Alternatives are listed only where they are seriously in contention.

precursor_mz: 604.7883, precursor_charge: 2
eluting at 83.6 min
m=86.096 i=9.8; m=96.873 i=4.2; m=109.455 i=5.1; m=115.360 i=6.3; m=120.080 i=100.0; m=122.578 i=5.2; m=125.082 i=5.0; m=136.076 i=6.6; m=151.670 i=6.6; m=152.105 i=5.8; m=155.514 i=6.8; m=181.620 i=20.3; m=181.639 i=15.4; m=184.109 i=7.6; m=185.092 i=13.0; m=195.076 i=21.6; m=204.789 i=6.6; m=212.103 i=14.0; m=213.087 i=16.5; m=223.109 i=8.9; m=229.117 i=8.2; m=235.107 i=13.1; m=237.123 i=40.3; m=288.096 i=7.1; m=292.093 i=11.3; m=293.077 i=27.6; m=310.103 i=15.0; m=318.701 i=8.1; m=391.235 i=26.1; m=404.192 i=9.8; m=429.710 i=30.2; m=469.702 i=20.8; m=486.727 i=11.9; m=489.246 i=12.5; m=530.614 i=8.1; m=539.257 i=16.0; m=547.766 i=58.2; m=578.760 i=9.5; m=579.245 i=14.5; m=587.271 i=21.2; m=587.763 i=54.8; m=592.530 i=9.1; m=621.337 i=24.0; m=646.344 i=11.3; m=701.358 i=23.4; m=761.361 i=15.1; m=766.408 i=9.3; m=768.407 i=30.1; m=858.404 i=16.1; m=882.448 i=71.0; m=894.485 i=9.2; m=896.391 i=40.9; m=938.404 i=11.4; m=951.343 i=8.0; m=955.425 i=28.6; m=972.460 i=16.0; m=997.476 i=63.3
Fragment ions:
| m/z | ion |
|---|---|
| 86.096 | L/I immonium |
| 120.080 | F immonium |
| 184.109 | a2 |
| 185.092 | PD-CO internal |
| 195.076 | b2-NH3 |
| 212.103 | b2 |
| 213.087 | PD internal |
| 229.117 | LD internal |
| 237.123 | y2 |
| 310.103 | b3-NH3 |
| 486.727 | b8++ |
| 539.257 | y9-NH3++ |
| 547.766 | y9++ |
| 621.337 | y5 |
| 768.407 | y6 |
| 882.448 | y7 |
| 955.425 | b8-NH3 |
| 972.460 | b8 |
| 997.476 | y8 |
Candidate: NPDNFRLDFA
Certainty: 99%
Elemental formula: C54H77N15O17 | Monoisotopic mass: 1207.5622 Da | Intensity explained: 52% | Cleavages seen: 6 of 9 | Neutral mass: 1207.562 Da | Specificity: one end was not made by the enzyme | Order taken from the database: R6-D8, F9-A10

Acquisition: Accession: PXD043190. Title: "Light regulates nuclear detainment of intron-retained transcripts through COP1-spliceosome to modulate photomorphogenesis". Organism(s): Arabidopsis thaliana. Sample conditions: genotype: DCS1 overexpression (YFP tag); treatment: immunoprecipitation bait DCS1 (YFP tag). Peptides were generated by digestion with trypsin. Instrument and fragmentation method: Orbitrap Fusion, HCD.